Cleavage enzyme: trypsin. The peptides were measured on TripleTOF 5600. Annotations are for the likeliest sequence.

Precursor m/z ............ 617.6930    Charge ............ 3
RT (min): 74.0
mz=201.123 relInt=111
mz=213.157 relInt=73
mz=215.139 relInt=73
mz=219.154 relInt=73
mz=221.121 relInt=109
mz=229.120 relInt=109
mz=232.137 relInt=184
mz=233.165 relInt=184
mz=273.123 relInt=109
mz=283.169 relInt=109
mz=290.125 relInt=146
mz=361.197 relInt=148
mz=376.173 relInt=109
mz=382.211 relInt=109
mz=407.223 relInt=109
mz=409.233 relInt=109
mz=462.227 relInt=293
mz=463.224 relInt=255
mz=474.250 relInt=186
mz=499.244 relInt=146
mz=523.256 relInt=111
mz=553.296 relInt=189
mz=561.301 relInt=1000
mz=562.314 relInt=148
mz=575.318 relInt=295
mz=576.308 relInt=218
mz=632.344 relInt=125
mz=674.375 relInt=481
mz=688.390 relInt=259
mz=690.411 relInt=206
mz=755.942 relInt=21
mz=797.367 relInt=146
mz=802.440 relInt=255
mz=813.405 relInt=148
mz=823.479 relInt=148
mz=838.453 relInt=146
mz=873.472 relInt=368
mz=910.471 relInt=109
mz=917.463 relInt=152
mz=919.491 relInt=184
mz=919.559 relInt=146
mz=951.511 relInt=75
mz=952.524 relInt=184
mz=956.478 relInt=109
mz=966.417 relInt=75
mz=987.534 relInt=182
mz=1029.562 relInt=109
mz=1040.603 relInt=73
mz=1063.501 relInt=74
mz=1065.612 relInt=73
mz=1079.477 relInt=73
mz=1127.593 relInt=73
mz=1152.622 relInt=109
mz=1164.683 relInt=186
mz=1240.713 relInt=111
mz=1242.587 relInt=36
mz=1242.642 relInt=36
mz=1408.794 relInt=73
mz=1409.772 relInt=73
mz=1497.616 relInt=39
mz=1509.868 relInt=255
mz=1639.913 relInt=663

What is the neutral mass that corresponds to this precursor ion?
A neutral mass of 1850.057 Da follows from (m/z − 1.00728) × 3.

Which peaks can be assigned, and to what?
{"213.16": "b2", "232.14": "y2", "462.23": "y4", "575.32": "y5", "688.39": "y6", "917.46": "y8", "1240.71": "y11", "1509.87": "y13"}

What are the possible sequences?
LVELRPLINDLLTEGR
ID confidence: secure

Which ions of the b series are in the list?
b2.

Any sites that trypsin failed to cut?
The peptide contains none.